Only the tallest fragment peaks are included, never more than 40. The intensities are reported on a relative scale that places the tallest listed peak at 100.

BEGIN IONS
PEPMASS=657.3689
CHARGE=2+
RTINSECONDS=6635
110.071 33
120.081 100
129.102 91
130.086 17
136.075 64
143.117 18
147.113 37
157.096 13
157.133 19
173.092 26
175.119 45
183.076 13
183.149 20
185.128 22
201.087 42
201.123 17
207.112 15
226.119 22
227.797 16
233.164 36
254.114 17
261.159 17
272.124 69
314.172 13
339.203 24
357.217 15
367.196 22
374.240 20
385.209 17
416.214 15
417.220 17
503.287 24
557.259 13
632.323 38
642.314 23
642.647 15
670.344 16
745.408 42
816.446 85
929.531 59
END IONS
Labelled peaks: y1 +K at 147.113 | y3 +NI at 374.240 | y4 +E at 503.287 | y5 +E at 632.323 | y6 +L at 745.408 | y7 +A at 816.446 | y8 +L at 929.531 | b2 +EA at 201.087 | b3 +A at 272.124 | b4 +L at 385.209 | y1-H2O at 129.102 | y1-NH3 at 130.086 | y3-NH3 at 357.217 | b2-H2O at 183.076 | b3-H2O at 254.114 | b4-H2O at 367.196 | a2 at 173.092 | AL-CO internal at 157.133 | AL internal at 185.128 | ALE internal at 314.172
Match: EAALLALEENIK
Reliability: high
PTMs: none
Explained intensity: 56%
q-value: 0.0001
Protein: ATPase family gene 2 protein homolog A (Afg2a, Q3UMC0)
Stretches of unproven order: E1-A2, N10-I11

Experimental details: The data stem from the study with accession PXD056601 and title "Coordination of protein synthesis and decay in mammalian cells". Source species: Mus musculus. Cleaved with trypsin. Instrument used: Orbitrap Exploris 480. Fragmentation used: HCD.